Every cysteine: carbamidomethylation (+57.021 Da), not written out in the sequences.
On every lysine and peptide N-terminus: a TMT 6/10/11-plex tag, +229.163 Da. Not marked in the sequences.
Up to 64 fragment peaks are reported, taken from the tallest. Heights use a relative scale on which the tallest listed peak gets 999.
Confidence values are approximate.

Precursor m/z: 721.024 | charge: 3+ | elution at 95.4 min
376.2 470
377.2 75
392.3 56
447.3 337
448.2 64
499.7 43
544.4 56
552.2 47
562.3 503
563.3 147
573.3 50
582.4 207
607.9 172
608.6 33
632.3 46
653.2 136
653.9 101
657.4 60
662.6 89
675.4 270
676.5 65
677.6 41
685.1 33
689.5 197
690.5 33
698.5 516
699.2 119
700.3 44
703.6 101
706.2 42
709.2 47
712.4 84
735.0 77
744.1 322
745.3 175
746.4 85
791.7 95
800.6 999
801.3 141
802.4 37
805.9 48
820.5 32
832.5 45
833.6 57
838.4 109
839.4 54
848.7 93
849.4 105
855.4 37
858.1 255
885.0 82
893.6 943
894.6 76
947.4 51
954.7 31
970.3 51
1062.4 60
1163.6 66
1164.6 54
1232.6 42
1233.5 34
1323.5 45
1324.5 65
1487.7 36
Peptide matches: {"CLELSDDTCYLDAK": 0.99}
PTMs: only the fixed ones | Molecular formula: C86[13C]8H151N19[15N]2O32S2 | Cleavages seen: 11 of 13 | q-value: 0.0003 | Protein match: Kelch-like protein 36 (KLHL36, Q8N4N3) | Location: 308-321 | Taxon: Homo sapiens | Order taken from the database: C1-E3
Peak labels: 800.6 b11^2 | 893.6 b13^2 | 562.3 y3 | 376.2 y1 | 447.3 y2 | 744.1 b10^2 | 675.4 y4 | 858.1 b12^2 | 582.4 b8^2 | 745.3 b4 | 607.9 y8^2 | 563.3 y3 M+1 | 653.2 b9-H2O^2 | 838.4 y5 | 662.6 b9^2 | 746.4 b4 M+1 | 735.0 b10-H2O^2 | 377.2 y1 M+1 | 1163.6 b8 | 676.5 y4 M+1 | 448.2 y2 M+1 | 657.4 y4-H2O | 1062.4 b7 | 544.4 y3-H2O | 839.4 y5 M+1 | 1164.6 b8 M+1 | 947.4 b6 | 573.3 b8-H2O^2 | 632.3 b3 | 1323.5 b9 | 832.5 b5 | 820.5 y5-H2O

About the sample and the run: This sample is of Homo sapiens origin. The enzyme used for digestion was trypsin. Run on Orbitrap Fusion Lumos, fragmented with CID. Fragment masses are of low resolution, good to about 0.5 m/z.